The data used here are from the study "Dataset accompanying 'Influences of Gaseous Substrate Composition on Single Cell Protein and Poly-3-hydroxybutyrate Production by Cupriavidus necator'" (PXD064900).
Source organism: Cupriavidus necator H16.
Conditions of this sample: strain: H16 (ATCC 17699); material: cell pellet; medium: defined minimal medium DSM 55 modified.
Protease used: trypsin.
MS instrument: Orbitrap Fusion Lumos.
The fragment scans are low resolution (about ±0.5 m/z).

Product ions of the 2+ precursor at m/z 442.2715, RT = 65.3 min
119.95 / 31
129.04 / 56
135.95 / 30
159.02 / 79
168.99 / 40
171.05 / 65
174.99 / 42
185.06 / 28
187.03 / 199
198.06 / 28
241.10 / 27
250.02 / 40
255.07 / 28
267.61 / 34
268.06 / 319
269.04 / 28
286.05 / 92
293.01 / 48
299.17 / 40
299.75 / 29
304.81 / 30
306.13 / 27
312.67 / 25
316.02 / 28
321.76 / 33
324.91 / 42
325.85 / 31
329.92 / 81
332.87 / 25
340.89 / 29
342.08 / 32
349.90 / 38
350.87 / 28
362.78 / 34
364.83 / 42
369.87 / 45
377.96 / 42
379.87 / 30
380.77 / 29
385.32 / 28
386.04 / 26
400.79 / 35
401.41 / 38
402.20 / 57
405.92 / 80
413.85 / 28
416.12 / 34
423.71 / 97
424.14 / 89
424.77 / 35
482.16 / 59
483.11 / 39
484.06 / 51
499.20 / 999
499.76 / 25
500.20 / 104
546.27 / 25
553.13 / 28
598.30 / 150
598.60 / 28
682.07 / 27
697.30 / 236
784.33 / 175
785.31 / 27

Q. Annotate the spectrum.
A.
m/z 174.99: y1
m/z 402.20: y4
m/z 499.20: y5
m/z 598.30: y6
m/z 697.30: y7
m/z 784.33: y8
m/z 187.03: b2
m/z 286.05: b3
m/z 168.99: b2-18
m/z 268.06: b3-18
m/z 159.02: a2
m/z 785.31: y8 M+1

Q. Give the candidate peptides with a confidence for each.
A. VSVVPGGIR (confident, 99%)

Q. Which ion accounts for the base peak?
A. Assignment for m/z 499.20: y5, i.e. the last 5 residues (PGGIR), charge 1+.

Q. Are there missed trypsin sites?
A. No, none.

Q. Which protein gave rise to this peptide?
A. ABC-type transporter, periplasmic component (H16_B2502, Q0JY90), residues 211 to 219.

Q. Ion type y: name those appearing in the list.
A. y1, y4, y5, y6, y7 and y8.